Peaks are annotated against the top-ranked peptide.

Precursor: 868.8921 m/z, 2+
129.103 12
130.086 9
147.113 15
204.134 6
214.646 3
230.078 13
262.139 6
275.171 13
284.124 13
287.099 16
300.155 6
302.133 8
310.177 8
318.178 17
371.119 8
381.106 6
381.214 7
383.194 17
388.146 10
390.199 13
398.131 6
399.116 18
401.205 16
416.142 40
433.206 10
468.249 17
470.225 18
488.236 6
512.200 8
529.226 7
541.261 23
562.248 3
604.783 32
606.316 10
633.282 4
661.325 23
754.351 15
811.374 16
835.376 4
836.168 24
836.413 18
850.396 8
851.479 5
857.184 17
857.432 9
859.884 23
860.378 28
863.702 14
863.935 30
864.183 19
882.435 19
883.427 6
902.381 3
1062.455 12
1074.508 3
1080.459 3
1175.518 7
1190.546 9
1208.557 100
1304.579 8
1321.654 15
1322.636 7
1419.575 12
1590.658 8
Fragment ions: y1 +K 147.113, y2 +D 262.139, y7 882.435, y10 +PND 1208.557, y10^2 604.783, y11 +L 1321.654, y11^2 661.325, y13^2 +GE 754.351, y14^2 +N 811.374, b2 +DN 230.078, b3 +G 287.099, b4 +E 416.142, b5 +L 529.226, b14 1590.658, y1-H2O 129.103, y1-NH3 130.086, y7-NH3^2 433.206, y10-H2O 1190.546, b4-H2O 398.131, b4-NH3 399.116, b5-NH3 512.200, a4 388.146, parent-H2O^2 859.884, parent-NH3^2 860.378, int(GEL) 300.155
Leading candidate: DNGELPNDERFSTDK
Estimated probability: 99%
Chemical formula: C71H109N21O30; Bonds covered: 8 of 14; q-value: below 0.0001; Order taken from the database: P6-D8, E9-T13

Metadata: This sample is of Mus musculus origin. Recorded for this sample: strain: C57BL/10J; extract: SDS lysate, MED FASP LysC and trypsin digest. The digesting enzyme was trypsin. Spectra were acquired by HCD fragmentation; the instrument was Q Exactive HF.